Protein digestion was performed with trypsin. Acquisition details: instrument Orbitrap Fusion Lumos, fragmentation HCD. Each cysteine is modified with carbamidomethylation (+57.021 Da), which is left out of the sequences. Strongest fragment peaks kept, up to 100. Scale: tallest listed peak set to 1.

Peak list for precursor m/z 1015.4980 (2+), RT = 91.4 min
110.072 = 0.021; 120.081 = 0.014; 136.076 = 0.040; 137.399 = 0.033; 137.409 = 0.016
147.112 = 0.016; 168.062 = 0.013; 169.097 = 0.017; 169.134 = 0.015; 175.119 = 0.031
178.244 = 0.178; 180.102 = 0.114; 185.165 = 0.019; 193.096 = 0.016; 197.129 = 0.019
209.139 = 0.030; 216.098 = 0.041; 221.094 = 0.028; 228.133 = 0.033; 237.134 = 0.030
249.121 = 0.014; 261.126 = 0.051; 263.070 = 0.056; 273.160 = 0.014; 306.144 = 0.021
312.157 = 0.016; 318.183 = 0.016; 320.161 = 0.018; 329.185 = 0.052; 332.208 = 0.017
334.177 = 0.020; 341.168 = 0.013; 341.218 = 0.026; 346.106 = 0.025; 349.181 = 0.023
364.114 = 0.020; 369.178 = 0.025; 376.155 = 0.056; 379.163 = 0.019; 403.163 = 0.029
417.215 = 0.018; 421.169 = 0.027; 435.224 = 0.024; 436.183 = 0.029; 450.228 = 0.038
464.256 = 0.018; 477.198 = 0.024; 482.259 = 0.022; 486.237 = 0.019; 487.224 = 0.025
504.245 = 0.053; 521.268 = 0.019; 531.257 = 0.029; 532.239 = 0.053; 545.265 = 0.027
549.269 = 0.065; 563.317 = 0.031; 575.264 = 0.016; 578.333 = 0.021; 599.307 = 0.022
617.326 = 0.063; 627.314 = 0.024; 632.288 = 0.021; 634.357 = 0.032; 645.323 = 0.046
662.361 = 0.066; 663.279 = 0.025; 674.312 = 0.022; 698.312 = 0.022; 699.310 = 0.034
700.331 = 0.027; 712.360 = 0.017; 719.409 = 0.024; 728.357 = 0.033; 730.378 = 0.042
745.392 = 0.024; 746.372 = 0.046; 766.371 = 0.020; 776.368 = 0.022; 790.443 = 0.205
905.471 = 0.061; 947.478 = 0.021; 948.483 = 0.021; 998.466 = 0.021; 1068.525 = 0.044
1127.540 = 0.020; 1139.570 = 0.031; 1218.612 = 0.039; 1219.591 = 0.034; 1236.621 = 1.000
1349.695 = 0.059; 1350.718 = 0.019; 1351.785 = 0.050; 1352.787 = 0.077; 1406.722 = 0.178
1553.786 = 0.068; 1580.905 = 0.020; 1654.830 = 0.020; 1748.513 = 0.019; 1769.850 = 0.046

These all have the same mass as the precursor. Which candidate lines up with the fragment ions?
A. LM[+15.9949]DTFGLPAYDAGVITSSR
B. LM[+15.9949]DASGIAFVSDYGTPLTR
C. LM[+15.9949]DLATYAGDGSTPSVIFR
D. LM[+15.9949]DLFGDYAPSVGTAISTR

Option: A; peptide: LM[+15.9949]DTFGLPAYDAGVITSSR.

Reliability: 0.99
Matched peaks:
120.08 → Imm-F
136.08 → Imm-Y
169.10 → internal PA
175.12 → y(1)
197.13 → b(2)-CH4SO
228.13 → internal AGV
249.12 → internal TF
261.13 → b(2)
263.07 → internal M[+15.9949]D
306.14 → internal TFG
312.16 → b(3)-CH4SO
341.22 → internal AGVI
346.11 → internal M[+15.9949]DT-H2O
349.18 → y(3)
364.11 → internal M[+15.9949]DT
376.16 → b(3)
421.17 → internal DTFG
450.23 → y(4)
477.20 → b(4)
563.32 → y(5)
663.28 → b(6)-H2O
719.41 → y(7)
730.38 → b(7)-CH4SO
776.37 → b(7)-H2O
790.44 → y(8)
905.47 → y(9)
1068.53 → y(10)
1139.57 → y(11)
1218.61 → y(12)-H2O
1219.59 → y(12)-NH3
1236.62 → y(12)
1349.70 → y(13)
1406.72 → y(14)
1553.79 → y(15)
1654.83 → y(16)
1769.85 → y(17)